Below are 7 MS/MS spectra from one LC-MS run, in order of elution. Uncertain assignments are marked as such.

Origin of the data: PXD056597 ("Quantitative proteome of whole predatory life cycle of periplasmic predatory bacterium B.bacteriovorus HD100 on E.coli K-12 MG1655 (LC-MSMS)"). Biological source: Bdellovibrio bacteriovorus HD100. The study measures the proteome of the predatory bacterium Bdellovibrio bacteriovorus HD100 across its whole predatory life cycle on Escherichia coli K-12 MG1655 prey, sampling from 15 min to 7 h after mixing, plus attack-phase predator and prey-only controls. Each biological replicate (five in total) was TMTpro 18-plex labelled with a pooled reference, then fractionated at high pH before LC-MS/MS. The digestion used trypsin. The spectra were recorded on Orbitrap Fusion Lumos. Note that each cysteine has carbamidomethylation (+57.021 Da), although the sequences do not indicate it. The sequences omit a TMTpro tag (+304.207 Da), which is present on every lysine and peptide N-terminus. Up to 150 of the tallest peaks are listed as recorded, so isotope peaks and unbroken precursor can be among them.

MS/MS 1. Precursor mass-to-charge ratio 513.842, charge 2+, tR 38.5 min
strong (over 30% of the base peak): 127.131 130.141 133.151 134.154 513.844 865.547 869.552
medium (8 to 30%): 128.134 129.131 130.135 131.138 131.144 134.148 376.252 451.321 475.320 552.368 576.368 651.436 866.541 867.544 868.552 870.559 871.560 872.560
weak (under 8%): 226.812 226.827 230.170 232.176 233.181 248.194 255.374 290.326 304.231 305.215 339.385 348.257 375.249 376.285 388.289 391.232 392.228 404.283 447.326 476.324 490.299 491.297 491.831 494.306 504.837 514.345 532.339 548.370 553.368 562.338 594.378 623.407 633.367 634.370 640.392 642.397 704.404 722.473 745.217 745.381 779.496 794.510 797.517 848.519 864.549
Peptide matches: unidentified

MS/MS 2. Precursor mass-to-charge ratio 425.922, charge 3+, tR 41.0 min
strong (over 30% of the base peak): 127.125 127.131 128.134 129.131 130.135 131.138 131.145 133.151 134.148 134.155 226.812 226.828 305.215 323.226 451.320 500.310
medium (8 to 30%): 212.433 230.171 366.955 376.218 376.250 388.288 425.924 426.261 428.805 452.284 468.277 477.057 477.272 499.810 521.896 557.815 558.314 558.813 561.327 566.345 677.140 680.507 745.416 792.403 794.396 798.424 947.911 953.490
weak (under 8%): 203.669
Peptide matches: unassigned

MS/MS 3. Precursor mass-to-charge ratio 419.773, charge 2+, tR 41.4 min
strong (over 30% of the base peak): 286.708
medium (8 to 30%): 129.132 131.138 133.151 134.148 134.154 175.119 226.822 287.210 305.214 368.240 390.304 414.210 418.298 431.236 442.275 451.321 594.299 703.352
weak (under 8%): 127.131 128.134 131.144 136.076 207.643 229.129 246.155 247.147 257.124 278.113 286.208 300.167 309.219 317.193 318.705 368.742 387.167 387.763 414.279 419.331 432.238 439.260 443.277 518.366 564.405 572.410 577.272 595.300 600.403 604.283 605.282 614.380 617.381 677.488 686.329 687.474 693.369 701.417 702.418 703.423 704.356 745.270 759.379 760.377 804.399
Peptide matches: none found

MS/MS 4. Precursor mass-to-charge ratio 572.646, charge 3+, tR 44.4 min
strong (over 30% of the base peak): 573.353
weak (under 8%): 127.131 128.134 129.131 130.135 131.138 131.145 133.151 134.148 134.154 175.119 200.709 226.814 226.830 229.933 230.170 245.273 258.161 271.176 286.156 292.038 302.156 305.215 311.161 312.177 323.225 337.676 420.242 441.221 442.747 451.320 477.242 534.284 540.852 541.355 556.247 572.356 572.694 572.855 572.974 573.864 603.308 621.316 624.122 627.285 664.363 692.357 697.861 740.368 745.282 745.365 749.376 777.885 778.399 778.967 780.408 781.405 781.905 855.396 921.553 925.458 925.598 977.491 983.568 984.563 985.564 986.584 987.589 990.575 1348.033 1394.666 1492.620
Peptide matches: no reliable match

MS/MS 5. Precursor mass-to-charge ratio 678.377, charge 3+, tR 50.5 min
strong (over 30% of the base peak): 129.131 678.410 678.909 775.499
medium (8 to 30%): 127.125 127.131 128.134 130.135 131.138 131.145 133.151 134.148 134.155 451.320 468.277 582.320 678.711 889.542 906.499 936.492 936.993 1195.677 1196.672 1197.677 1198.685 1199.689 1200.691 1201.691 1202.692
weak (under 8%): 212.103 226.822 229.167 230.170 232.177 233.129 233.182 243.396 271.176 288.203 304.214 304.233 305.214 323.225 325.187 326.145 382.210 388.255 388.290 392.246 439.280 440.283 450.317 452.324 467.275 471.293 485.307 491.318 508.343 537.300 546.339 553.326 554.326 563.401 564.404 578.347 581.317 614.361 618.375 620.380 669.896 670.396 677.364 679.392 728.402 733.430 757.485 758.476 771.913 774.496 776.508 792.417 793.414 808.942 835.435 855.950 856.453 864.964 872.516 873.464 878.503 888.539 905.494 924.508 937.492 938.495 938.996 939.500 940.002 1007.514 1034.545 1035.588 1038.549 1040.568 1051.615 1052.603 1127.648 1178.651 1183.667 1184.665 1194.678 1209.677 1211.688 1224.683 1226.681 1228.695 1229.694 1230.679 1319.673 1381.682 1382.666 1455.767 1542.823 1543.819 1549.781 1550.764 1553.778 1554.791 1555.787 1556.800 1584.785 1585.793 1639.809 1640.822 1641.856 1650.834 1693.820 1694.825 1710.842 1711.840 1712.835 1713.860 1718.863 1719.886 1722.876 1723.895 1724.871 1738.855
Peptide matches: unknown

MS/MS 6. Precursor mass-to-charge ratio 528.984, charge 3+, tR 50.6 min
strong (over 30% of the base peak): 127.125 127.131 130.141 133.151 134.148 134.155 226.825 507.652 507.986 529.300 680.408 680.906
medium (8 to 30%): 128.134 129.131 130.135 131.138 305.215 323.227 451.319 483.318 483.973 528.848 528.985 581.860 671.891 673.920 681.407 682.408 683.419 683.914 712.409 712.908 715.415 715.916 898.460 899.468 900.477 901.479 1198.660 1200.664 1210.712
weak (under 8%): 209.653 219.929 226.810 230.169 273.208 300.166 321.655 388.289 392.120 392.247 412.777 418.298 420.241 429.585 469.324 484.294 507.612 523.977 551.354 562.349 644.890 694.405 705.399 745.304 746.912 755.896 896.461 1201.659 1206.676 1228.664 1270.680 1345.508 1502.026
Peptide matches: unassigned

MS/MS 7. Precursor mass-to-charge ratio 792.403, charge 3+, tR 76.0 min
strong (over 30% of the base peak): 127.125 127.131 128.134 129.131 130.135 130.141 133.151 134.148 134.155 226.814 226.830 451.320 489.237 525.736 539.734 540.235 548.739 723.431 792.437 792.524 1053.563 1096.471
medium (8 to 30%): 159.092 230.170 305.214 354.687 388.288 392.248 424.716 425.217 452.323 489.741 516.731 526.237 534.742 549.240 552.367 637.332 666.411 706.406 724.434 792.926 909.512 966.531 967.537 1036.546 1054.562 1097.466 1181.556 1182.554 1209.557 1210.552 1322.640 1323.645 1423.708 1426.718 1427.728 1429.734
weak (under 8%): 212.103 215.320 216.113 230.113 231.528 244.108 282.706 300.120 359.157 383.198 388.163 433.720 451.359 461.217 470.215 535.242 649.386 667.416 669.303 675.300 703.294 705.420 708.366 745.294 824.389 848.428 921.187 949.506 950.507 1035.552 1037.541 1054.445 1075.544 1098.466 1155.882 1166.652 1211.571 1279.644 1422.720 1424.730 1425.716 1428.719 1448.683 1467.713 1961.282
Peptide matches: no peptide assigned